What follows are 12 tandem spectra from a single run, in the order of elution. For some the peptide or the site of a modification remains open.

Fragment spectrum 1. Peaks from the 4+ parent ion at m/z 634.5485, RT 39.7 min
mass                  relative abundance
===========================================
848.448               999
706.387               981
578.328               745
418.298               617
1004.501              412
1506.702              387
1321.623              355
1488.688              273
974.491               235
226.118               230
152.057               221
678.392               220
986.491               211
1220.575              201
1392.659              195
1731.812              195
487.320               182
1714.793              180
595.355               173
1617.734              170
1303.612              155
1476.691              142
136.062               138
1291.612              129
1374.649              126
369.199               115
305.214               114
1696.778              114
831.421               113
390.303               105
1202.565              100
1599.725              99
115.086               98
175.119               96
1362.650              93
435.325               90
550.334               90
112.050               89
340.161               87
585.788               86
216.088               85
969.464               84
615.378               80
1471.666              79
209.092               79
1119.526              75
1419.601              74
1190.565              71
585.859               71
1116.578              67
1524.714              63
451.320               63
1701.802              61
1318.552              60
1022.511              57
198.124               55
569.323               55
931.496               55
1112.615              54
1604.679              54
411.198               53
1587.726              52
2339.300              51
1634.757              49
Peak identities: 175.119 (y1) | 369.199 (y3) | 848.448 (y7) | 1318.552 (y11) | 1419.601 (y12) | 1604.679 (y14) | 418.298 (b1) | 578.328 (b2) | 706.387 (b3) | 931.496 (b5) | 1116.578 (b7) | 831.421 (y7-NH3) | 1004.501 (y9-H3PO4) | 1119.526 (y10-H3PO4) | 1220.575 (y11-H3PO4) | 1321.623 (y12-H3PO4) | 1392.659 (y13-H3PO4) | 1506.702 (y14-H3PO4) | 1634.757 (y15-H3PO4) | 1731.812 (y16-H3PO4) | 390.303 (a1) | 550.334 (a2) | 678.392 (a3) | 198.124 (int(QP-CO)) | 226.118 (int(QP)) | 340.161 (int(PQN)) | 411.198 (int(PQNA)) | 305.214 (intact tag)
Possible peptides:
- [+304.2071]-LC[+57.0215]QPQNATTDSS[+79.9663]PPREHGR: 75%
- [+304.2071]-LC[+57.0215]QPQNATTDS[+79.9663]SPPREHGR: 20%
Precursor neutral mass: 2534.165 Da

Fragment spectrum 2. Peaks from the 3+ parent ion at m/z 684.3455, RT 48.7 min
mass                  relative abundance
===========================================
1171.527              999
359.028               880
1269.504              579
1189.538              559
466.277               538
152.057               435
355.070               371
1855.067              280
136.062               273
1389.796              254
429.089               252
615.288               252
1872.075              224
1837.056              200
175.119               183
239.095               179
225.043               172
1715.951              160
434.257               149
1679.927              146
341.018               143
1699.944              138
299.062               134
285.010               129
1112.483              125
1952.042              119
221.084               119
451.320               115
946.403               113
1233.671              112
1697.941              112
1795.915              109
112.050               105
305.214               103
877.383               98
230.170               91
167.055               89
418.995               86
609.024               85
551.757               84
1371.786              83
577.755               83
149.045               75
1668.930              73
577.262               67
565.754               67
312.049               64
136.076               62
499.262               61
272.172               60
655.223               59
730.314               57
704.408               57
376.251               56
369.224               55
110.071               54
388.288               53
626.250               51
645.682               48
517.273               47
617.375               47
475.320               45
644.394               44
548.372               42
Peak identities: 175.119 (y1) | 272.172 (y2) | 369.224 (y3) | 466.277 (y4) | 376.251 (b1) | 475.320 (b2) | 617.375 (b6-H3PO4++) | 305.214 (intact tag)
Possible peptides:
- [+304.2071]-AVQEK[+304.2071]S[+79.9663]SS[+79.9663]PPPR: 65%
- [+304.2071]-AVQEK[+304.2071]S[+79.9663]S[+79.9663]SPPPR: 15%
- [+304.2071]-AVQEK[+304.2071]SS[+79.9663]S[+79.9663]PPPR: 10%
Precursor neutral mass: 2050.015 Da

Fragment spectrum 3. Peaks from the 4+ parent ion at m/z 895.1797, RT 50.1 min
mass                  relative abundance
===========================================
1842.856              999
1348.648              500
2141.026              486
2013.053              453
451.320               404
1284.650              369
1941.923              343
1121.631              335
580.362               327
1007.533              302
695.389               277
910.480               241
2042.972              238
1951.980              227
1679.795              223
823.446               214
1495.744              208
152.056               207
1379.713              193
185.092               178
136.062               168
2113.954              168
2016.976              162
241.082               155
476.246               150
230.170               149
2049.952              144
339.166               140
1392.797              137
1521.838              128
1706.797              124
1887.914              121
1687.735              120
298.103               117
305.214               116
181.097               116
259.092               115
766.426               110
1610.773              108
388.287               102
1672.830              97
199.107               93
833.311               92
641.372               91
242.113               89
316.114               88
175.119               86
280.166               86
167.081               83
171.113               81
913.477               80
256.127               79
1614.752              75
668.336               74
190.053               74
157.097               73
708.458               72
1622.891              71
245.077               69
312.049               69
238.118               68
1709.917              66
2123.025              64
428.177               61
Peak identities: 451.320 (y1) | 580.362 (y2) | 695.389 (y3) | 766.426 (y4) | 823.446 (y5) | 910.480 (y6) | 1007.533 (y7) | 190.053 (b1) | 833.311 (b7) | 2113.954 (b15) | 1348.648 (b9-H3PO4) | 1672.830 (b12-H3PO4) | 1706.797 (b12-CH4SO) | 1887.914 (b14-H3PO4) | 2049.952 (b15-CH4SO) | 238.118 (int(PSA-H2O)) | 242.113 (int(PSG)) | 256.127 (int(PSA)) | 298.103 (int(EEG-H2O)) | 316.114 (int(EEG)) | 428.177 (int(PSGAD)) | 668.336 (int(PVQSQQ)) | 305.214 (intact tag)
Possible peptides:
- [+42.0106]-M[+15.9949]EEGGRDK[+304.2071]T[+79.9663]PVQSQQPSATTPSGADEK[+304.2071]: 85%
- [+42.0106]-M[+15.9949]EEGGRDK[+304.2071]TPVQS[+79.9663]QQPSATTPSGADEK[+304.2071]: 5%
Backbone bonds with an ion: 10 of 26
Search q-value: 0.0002
Precursor neutral mass: 3576.690 Da

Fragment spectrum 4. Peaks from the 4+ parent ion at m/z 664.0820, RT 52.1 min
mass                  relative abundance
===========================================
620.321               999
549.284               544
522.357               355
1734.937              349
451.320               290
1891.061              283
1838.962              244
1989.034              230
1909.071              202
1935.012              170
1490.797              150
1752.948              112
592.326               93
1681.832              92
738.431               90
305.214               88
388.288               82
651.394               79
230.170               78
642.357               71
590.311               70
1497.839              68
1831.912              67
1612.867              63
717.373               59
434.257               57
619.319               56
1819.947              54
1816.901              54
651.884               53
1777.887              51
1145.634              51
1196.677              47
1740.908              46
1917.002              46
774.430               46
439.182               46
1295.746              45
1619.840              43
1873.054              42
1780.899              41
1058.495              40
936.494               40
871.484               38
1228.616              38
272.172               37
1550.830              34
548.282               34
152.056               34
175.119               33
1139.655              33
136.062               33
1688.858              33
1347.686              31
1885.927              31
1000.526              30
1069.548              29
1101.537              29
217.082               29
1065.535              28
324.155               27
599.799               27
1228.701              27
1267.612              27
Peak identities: 451.320 (y1) | 522.357 (y2) | 651.394 (y3) | 738.431 (y4) | 434.257 (b1) | 549.284 (b2) | 620.321 (b3) | 717.373 (b4) | 1058.495 (b7) | 1490.797 (b8) | 1619.840 (b9) | 936.494 (y6-H3PO4) | 1065.535 (y7-H3PO4) | 1497.839 (y8-H3PO4) | 1612.867 (y9-H3PO4) | 1838.962 (y11-H3PO4) | 1688.858 (b10-H3PO4) | 592.326 (a3) | 217.082 (int(ES)) | 324.155 (int(PPE)) | 439.182 (int(PPED)) | 774.430 (int(PEDK[+304.2071])) | 871.484 (int(PPEDK[+304.2071])) | 1000.526 (int(PPEDK[+304.2071]E)) | 305.214 (intact tag)
Possible peptides:
- [+304.2071]-EDAPPEDK[+304.2071]ES[+79.9663]ESEAK[+304.2071]: 95%
Backbone bonds with an ion: 11 of 14
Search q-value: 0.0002
Precursor neutral mass: 2652.299 Da

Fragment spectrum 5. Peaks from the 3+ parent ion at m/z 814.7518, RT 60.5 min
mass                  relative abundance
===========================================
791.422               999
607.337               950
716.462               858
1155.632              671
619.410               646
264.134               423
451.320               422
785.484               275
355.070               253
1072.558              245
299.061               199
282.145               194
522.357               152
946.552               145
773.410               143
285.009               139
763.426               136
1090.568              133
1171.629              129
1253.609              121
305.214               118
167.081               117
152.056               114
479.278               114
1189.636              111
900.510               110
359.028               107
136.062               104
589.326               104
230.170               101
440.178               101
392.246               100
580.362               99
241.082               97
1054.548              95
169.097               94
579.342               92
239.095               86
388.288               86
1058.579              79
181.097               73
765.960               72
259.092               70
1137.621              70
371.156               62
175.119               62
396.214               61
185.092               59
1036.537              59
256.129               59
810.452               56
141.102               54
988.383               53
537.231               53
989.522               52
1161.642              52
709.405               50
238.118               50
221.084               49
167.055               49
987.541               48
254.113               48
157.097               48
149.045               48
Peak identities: 451.320 (y1) | 522.357 (y2) | 619.410 (y3) | 716.462 (y4) | 1253.609 (y9) | 392.246 (b1) | 479.278 (b2) | 607.337 (b3) | 791.422 (b5) | 989.522 (b7) | 1090.568 (b8) | 1189.636 (b9) | 785.484 (y5-H3PO4) | 900.510 (y6-H3PO4) | 987.541 (y7-H3PO4) | 1058.579 (y8-H3PO4) | 1155.632 (y9-H3PO4) | 589.326 (b3-H2O) | 773.410 (b5-H2O) | 1072.558 (b8-H2O) | 1171.629 (b9-H2O) | 579.342 (a3) | 763.426 (a5) | 1161.642 (a9) | 141.102 (int(PA-CO)) | 157.097 (int(PS-CO)) | 167.081 (int(PS-H2O)) | 169.097 (int(PA)) | 185.092 (int(PS)) | 238.118 (int(PAS-H2O)) | 256.129 (int(PAS)) | 264.134 (int(PSP-H2O)) | 282.145 (int(PSP)) | 371.156 (int(PASD)) | 305.214 (intact tag)
Possible peptides:
- [+304.2071]-SSQPSPTTVPASDS[+79.9663]PPAK[+304.2071]: 98%
Backbone bonds with an ion: 11 of 17
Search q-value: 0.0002
Precursor neutral mass: 2441.234 Da

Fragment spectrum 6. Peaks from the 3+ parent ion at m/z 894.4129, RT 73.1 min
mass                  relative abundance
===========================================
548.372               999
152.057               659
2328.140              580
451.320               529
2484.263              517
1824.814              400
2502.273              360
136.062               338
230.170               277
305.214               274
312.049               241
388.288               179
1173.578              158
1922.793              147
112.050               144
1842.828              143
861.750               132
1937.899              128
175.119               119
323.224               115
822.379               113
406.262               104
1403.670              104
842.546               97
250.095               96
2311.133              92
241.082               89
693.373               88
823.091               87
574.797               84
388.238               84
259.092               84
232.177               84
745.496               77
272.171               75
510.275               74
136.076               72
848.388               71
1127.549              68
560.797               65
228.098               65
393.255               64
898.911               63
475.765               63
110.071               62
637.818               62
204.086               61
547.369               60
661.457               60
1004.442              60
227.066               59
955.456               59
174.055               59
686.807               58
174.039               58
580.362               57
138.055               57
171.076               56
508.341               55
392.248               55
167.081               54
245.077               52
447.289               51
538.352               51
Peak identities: 451.320 (y1) | 548.372 (y2) | 661.457 (y3) | 406.262 (b1) | 693.373 (b4) | 475.765 (b6++) | 510.275 (b7-H3PO4++) | 574.797 (b8-H3PO4++) | 686.807 (b10-H3PO4++) | 1922.793 (b14-H3PO4) | 861.750 (precursor-H3PO4+++) | 136.076 (immonium Y) | 305.214 (intact tag)
Possible peptides:
- [+304.2071]-TASETRS[+79.9663]EGS[+79.9663]EYEEIPK[+304.2071]: 85%
- [+304.2071]-TASET[+79.9663]RSEGS[+79.9663]EYEEIPK[+304.2071]: 5%
- [+304.2071]-TASETRS[+79.9663]EGSEY[+79.9663]EEIPK[+304.2071]: 5%
Backbone bonds with an ion: 6 of 16
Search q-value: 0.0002
Precursor neutral mass: 2680.217 Da

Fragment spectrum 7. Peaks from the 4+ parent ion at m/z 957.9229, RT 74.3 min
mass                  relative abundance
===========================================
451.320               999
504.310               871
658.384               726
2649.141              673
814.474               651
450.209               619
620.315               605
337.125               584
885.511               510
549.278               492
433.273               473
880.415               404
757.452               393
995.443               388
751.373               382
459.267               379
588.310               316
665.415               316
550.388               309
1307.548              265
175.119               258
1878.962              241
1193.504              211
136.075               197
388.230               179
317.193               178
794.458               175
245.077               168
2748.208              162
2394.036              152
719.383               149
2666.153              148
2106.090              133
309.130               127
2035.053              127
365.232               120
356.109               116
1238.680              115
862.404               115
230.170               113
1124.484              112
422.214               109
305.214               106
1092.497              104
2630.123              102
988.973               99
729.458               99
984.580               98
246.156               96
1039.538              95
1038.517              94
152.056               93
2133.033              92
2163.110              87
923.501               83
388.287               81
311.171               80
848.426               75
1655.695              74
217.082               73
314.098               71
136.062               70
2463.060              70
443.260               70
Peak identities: 175.119 (y1) | 246.156 (y2) | 317.193 (y3) | 388.230 (y4) | 459.267 (y5) | 588.310 (y6) | 751.373 (y7) | 880.415 (y8) | 995.443 (y9) | 1124.484 (y10) | 433.273 (b1) | 504.310 (b2) | 658.384 (b4) | 757.452 (b5) | 814.474 (b6) | 885.511 (b7) | 984.580 (b8) | 988.973 (b17++) | 2133.033 (b19) | 862.404 (y8-H2O) | 1193.504 (y11-H3PO4) | 1307.548 (y12-H3PO4) | 1655.695 (y16-H3PO4) | 1238.680 (b12-H3PO4) | 1878.962 (b17-H3PO4) | 2035.053 (b19-H3PO4) | 2106.090 (b20-H3PO4) | 2163.110 (b21-H3PO4) | 729.458 (a5) | 217.082 (int(ED-CO)) | 245.077 (int(ED)) | 311.171 (int(PGVG)) | 136.075 (immonium Y) | 305.214 (intact tag)
Possible peptides:
- [+304.2071]-QAPGVGAVGGAS[+79.9663]PEREEVGAGYNS[+79.9663]EDEYEAAAAR: 99%
Backbone bonds with an ion: 19 of 33
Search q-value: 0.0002
Precursor neutral mass: 3827.662 Da

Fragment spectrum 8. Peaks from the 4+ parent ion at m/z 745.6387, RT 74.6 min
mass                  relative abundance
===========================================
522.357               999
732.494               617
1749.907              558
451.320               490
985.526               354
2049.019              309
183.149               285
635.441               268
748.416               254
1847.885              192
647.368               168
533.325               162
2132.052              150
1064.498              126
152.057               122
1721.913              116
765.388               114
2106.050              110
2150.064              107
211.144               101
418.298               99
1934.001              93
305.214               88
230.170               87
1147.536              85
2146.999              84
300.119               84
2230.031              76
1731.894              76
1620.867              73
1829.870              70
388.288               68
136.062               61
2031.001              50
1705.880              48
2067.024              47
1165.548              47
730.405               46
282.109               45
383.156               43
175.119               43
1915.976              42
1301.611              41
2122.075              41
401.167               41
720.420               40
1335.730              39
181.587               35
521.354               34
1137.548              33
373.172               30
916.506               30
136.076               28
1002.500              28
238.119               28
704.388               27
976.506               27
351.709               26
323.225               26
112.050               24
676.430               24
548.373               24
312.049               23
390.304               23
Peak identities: 451.320 (y1) | 522.357 (y2) | 635.441 (y3) | 732.494 (y4) | 730.405 (y11++) | 418.298 (b1) | 533.325 (b2) | 647.368 (b3) | 748.416 (b4) | 916.506 (b6) | 1847.885 (b14) | 2146.999 (b17) | 985.526 (b7-H3PO4) | 1335.730 (b10-H3PO4) | 1620.867 (b13-H3PO4) | 1749.907 (b14-H3PO4) | 1829.870 (b14-H2O) | 1934.001 (b16-H3PO4) | 2049.019 (b17-H3PO4) | 2150.064 (b18-H3PO4) | 2230.031 (b18-H2O) | 390.304 (a1) | 720.420 (a4) | 183.149 (int(PI-CO)) | 211.144 (int(PI)) | 282.109 (int(PSD-H2O)) | 300.119 (int(PSD)) | 401.167 (int(PSDT)) | 305.214 (intact tag)
Possible peptides:
- [+304.2071]-LDNTPAS[+79.9663]PPRSPTEPSDTPIAK[+304.2071]: 75%
- [+304.2071]-LDNTPASPPRSPT[+79.9663]EPSDTPIAK[+304.2071]: 10%
- [+304.2071]-LDNTPASPPRS[+79.9663]PTEPSDTPIAK[+304.2071]: 5%
Precursor neutral mass: 2978.526 Da

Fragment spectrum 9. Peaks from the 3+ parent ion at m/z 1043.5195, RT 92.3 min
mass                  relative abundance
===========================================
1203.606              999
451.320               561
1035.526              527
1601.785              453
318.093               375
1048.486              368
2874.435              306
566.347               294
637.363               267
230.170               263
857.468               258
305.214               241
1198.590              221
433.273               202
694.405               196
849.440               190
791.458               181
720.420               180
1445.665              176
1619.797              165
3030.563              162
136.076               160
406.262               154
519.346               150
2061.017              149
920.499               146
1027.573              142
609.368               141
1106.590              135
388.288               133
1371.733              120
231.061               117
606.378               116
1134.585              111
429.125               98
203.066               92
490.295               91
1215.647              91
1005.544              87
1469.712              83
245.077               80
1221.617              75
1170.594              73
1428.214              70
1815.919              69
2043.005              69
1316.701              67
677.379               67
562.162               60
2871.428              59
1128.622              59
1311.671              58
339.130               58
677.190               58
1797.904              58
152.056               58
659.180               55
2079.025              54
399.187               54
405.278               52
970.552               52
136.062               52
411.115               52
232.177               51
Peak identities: 451.320 (y1) | 566.347 (y2) | 694.405 (y3) | 857.468 (y4) | 970.552 (y5) | 1027.573 (y6) | 1128.622 (y7) | 1215.647 (y8) | 1316.701 (y9) | 433.273 (b1) | 490.295 (b2) | 637.363 (b3) | 849.440 (b5) | 1005.544 (b6) | 1134.585 (b7) | 1221.617 (b8) | 677.379 (y3-NH3) | 1203.606 (b8-H2O) | 1601.785 (b12-H3PO4) | 1815.919 (b14-H3PO4) | 2061.017 (b17-H3PO4) | 405.278 (a1) | 609.368 (a3) | 1106.590 (a7) | 136.076 (immonium Y) | 305.214 (intact tag)
Possible peptides:
- [+304.2071]-QGFPDRESPVS[+79.9663]DLTSTGLYQDK[+304.2071]: 45%
- [+304.2071]-QGFPDRES[+79.9663]PVSDLTSTGLYQDK[+304.2071]: 35%
- [+304.2071]-QGFPDRESPVSDLT[+79.9663]STGLYQDK[+304.2071]: 15%
Precursor neutral mass: 3127.537 Da

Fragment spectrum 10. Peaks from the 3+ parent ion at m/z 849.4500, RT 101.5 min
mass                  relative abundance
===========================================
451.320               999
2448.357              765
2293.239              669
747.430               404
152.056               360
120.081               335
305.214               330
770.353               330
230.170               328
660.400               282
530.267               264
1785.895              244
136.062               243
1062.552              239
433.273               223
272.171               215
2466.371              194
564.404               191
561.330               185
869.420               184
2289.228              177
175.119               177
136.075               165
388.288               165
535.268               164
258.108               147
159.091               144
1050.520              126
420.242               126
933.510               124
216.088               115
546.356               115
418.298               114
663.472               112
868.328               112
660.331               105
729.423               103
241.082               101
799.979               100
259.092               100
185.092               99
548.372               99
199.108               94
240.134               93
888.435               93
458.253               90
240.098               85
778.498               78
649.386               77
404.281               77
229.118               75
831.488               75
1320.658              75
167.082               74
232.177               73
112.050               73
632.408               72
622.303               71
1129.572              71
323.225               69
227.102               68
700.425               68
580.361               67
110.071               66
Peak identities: 451.320 (y1) | 564.404 (y2) | 663.472 (y3) | 778.498 (y4) | 420.242 (b1) | 535.268 (b2) | 622.303 (b3) | 1050.520 (b7) | 799.979 (y12-H3PO4++) | 1129.572 (b8-H2O) | 1785.895 (b14-H3PO4) | 305.214 (intact tag)
Possible peptides:
- [+304.2071]-DDSLDLSPQGRLS[+79.9663]DVLK[+304.2071]: 60%
- [+304.2071]-DDSLDLS[+79.9663]PQGRLSDVLK[+304.2071]: 35%
Precursor neutral mass: 2545.328 Da

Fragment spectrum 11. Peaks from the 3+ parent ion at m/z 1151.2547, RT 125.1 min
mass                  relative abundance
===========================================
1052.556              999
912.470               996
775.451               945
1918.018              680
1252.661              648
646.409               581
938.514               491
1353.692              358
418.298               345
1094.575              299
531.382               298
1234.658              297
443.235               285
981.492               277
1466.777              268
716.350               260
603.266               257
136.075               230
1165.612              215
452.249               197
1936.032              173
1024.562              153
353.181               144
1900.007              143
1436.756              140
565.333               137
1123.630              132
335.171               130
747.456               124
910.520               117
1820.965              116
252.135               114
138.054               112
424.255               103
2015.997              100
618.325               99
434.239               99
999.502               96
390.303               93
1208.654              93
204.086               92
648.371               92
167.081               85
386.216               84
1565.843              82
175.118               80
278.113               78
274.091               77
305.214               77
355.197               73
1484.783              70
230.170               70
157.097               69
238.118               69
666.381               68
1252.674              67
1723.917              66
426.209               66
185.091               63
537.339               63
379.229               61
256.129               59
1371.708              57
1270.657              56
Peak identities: 175.118 (y1) | 386.216 (y3) | 443.235 (y4) | 603.266 (y5) | 716.350 (y6) | 912.470 (y8) | 2015.997 (y19) | 418.298 (b1) | 531.382 (b2) | 646.409 (b3) | 775.451 (b4) | 938.514 (b5) | 1052.556 (b6) | 1252.674 (b8) | 1436.756 (b10) | 426.209 (y4-NH3) | 981.492 (y9-H3PO4) | 1094.575 (y10-H3PO4) | 1165.612 (y11-H3PO4) | 1353.692 (y13-H3PO4) | 1466.777 (y14-H3PO4) | 1565.843 (y15-H3PO4) | 1723.917 (y17-H3PO4) | 1820.965 (y18-H3PO4) | 1918.018 (y19-H3PO4) | 999.502 (y19-H2O++) | 1234.658 (b8-H2O) | 390.303 (a1) | 747.456 (a4) | 910.520 (a5) | 1024.562 (a6) | 157.097 (int(PS-CO)) | 167.081 (int(PS-H2O)) | 185.091 (int(PS)) | 238.118 (int(PGT-H2O)) | 252.135 (int(PPG)) | 256.129 (int(PGT)) | 278.113 (int(YN)) | 353.181 (int(PPGT)) | 355.197 (int(PGTV)) | 452.249 (int(PPGTV)) | 565.333 (int(PPGTVL)) | 136.075 (immonium Y) | 305.214 (intact tag)
Possible peptides:
- [+304.2071]-LLDEYNVTPSPPGTVLTSALS[+79.9663]PVLC[+57.0215]GPNR: 99%
Backbone bonds with an ion: 14 of 28
Precursor neutral mass: 3450.742 Da

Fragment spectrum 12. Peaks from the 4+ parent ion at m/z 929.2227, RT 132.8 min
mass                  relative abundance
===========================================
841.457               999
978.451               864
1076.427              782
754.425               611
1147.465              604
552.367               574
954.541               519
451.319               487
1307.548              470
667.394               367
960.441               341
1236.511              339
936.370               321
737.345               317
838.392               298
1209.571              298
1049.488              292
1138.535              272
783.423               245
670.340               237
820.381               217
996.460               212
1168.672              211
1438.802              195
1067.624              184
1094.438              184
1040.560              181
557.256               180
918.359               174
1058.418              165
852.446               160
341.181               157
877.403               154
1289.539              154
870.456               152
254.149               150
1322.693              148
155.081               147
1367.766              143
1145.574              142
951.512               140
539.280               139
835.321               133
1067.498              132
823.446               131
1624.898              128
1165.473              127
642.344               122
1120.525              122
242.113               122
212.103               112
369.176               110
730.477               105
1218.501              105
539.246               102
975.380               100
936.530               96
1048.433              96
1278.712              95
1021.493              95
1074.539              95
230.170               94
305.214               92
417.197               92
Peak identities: 451.319 (y1) | 552.367 (y2) | 667.394 (y3) | 754.425 (y4) | 841.457 (y5) | 954.541 (y6) | 1067.624 (y7) | 1168.672 (y8) | 1367.766 (y10) | 1438.802 (y11) | 1624.898 (y13) | 539.280 (b2) | 835.321 (b4) | 936.370 (b5) | 1094.438 (b7) | 1165.473 (b8) | 1236.511 (b9) | 1307.548 (b10) | 823.446 (y5-H2O) | 936.530 (y6-H2O) | 1278.712 (y9-H2O) | 737.345 (b4-H3PO4) | 838.392 (b5-H3PO4) | 918.359 (b5-H2O) | 975.380 (b6-H2O) | 996.460 (b7-H3PO4) | 1076.427 (b7-H2O) | 1067.498 (b8-H3PO4) | 1147.465 (b8-H2O) | 1138.535 (b9-H3PO4) | 1218.501 (b9-H2O) | 1209.571 (b10-H3PO4) | 1289.539 (b10-H2O) | 155.081 (int(PG)) | 254.149 (int(PGV)) | 341.181 (int(PGVS)) | 417.197 (int(SSEL)) | 557.256 (int(PGVSSE)) | 305.214 (intact tag)
Possible peptides:
- [+304.2071]-SM[+15.9949]S[+79.9663]ETGTAAAPGVSSELLSVAAQTLLSSDTK[+304.2071]: 90%
- [+304.2071]-S[+79.9663]M[+15.9949]SETGTAAAPGVSSELLSVAAQTLLSSDTK[+304.2071]: 5%
Backbone bonds with an ion: 18 of 30
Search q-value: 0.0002
Precursor neutral mass: 3712.862 Da

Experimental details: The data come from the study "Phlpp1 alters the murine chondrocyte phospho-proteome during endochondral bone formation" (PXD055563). The sample under study is from Mus musculus. The sample: material: chondrocytes; extract: phosphopeptide enriched (Fe-NTA); fraction: 06. The peptides result from digestion with trypsin. Acquisition was done on Orbitrap Fusion Lumos.